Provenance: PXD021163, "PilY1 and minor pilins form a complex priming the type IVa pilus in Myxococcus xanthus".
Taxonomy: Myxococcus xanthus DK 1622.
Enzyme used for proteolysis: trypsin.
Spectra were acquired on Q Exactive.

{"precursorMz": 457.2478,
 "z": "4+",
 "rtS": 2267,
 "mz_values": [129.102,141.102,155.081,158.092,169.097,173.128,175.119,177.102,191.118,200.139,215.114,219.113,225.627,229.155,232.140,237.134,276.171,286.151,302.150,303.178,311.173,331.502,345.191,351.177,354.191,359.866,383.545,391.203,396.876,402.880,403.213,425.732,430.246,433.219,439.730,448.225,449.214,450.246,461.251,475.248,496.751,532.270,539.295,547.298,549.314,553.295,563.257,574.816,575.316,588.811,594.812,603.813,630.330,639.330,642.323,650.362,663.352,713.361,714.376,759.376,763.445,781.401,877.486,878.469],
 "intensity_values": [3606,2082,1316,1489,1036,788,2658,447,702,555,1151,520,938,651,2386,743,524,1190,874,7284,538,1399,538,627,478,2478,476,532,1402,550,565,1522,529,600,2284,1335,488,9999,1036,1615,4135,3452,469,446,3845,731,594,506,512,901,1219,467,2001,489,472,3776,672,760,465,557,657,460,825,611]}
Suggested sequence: APGFKPDVHNITVFAGR (prob. 0.99)
Theoretical neutral mass: 1824.9635 Da; Error: -0.8 ppm; Matched intensity: 65%; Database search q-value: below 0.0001; Protein: PEGA domain-containing protein (MXAN_5738, Q1D0E8); Position in protein: 197-213; Residues whose order the peaks leave open: A1-P2, G3-K5, P6-D7, V8-H9
Explained peaks: 141.102 a2, 155.081 internal PG, 158.092 y1-NH3, 169.097 b2, 175.119 y1, 191.118 internal FA-CO, 215.114 y2-NH3, 219.113 internal FA, 225.627 y4++, 232.140 y2, 237.134 internal VH, 276.171 internal FK, 286.151 y3-NH3, 302.150 internal PGF, 303.178 y3, 351.177 internal VHN, 430.246 y8-H2O++, 433.219 y4-NH3, 449.214 internal PDVH, 450.246 y4, 475.248 b9++, 532.270 b10++, 549.314 y5, 553.295 y15+++, 563.257 internal PDVHN, 588.811 b11++, 630.330 b12-H2O++, 639.330 b12++, 642.323 internal PGFKPD, 650.362 y6, 663.352 y12++, 713.361 b7, 763.445 y7, 877.486 y8